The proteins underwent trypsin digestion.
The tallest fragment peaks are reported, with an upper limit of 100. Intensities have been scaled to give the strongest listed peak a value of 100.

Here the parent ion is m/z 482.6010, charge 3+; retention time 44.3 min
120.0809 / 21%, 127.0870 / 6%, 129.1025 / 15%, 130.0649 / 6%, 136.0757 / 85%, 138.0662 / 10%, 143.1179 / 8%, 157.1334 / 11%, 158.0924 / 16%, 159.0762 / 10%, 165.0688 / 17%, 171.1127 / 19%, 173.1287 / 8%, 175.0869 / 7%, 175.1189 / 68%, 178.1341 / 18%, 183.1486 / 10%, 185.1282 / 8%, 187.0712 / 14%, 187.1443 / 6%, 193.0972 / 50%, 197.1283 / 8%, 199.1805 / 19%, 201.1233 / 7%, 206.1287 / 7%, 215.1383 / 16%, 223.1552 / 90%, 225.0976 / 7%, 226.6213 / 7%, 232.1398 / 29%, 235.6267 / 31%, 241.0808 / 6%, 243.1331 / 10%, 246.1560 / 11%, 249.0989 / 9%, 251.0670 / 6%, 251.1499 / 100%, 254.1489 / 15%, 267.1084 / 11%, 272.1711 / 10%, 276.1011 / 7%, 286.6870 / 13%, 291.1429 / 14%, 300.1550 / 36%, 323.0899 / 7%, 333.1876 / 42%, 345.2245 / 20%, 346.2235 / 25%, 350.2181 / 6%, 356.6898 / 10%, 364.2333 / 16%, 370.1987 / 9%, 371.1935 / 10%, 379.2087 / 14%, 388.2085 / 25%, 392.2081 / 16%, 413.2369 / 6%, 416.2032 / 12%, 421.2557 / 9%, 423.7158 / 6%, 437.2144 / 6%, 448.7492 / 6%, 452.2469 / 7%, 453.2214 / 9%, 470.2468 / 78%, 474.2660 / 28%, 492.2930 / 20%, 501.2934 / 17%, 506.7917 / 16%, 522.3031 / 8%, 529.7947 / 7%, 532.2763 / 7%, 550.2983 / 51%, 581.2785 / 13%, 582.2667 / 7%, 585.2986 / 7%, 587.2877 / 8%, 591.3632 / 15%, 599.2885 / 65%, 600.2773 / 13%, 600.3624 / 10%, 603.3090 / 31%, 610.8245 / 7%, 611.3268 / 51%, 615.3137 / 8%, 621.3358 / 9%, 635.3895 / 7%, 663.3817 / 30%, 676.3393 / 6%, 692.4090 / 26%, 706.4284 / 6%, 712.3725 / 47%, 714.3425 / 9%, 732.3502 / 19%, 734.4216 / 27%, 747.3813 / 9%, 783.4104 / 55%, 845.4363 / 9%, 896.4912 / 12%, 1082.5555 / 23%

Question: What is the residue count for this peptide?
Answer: Residues: 13.

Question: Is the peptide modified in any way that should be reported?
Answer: No modifications to list.

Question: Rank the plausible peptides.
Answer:
1. HLIGEIALEHSAR - 0.99

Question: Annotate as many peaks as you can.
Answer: int IG-CO 143.1179 | int IA-CO 157.1334 | y1-NH3 158.0924 | int SA 159.0762 | int IG 171.1127 | y1 175.1189 | int IA 185.1282 | int GE 187.0712 | int EI-CO 215.1383 | a2 223.1552 | int HS 225.0976 | y4-H2O^2 226.6213 | y4^2 235.6267 | int EI 243.1331 | y2 246.1560 | int EH-H2O 249.0989 | b2 251.1499 | int EH 267.1084 | y5-H2O^2 291.1429 | int IGE 300.1550 | y3 333.1876 | b3-H2O 346.2235 | y6^2 356.6898 | b3 364.2333 | int GEIA 371.1935 | y7^2 392.2081 | int LIGE 413.2369 | b4 421.2557 | y8^2 448.7492 | y4-NH3 453.2214 | y4 470.2468 | a5 522.3031 | b5 550.2983 | y5-H2O 581.2785 | y5-NH3 582.2667 | y5 599.2885 | a6 635.3895 | b6 663.3817 | a7 706.4284 | y6 712.3725 | b7 734.4216 | y7 783.4104 | y8 896.4912 | y10 1082.5555

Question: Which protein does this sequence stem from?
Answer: Psmd2 protein (PTSG_07610, F2UH94, Salpingoeca rosetta), residues 159 to 171.

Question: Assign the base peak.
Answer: The ion b2 accounts for m/z 251.1499: the first 2 residues (HL), charge 1+.

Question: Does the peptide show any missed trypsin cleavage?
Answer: None.